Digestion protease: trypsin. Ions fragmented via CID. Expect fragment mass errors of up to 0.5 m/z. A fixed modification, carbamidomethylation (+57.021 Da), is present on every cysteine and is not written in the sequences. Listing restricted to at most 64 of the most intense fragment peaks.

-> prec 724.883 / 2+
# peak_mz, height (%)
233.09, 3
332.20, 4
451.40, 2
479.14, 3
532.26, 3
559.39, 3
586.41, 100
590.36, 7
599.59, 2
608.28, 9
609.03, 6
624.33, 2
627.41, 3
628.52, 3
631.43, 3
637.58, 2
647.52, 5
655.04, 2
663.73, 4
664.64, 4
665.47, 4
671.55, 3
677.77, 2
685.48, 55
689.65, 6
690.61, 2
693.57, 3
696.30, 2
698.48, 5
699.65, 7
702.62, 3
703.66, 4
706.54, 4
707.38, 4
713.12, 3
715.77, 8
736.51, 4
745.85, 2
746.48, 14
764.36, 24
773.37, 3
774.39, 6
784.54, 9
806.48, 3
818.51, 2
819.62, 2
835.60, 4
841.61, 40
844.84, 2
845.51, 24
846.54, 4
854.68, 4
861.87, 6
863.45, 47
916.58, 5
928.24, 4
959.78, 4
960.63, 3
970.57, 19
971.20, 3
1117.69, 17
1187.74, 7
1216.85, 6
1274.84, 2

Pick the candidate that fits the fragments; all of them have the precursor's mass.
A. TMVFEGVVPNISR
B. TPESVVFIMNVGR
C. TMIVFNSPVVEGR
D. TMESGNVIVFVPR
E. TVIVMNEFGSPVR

TMVFEGVVPNISR, listed as A. Matched b and y fragment ions: 19 for A, 2 for B, 6 for C, 4 for D and 2 for E.

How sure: confident
Assigned peaks: 586.41: y5+; 685.48: y6+; 784.54: y7+; 841.61: y8+; 970.57: y9+; 1117.69: y10+; 559.39: y10++; 1216.85: y11+; 609.03: y11++; 233.09: b2+; 332.20: b3+; 608.28: b5+; 764.36: b7+; 863.45: b8+; 1187.74: b11+; 1274.84: b12+; 590.36: b5-H2O+; 746.48: b7-H2O+; 845.51: b8-H2O+; 451.40: a4+; 846.54: b8-H2O+ M+1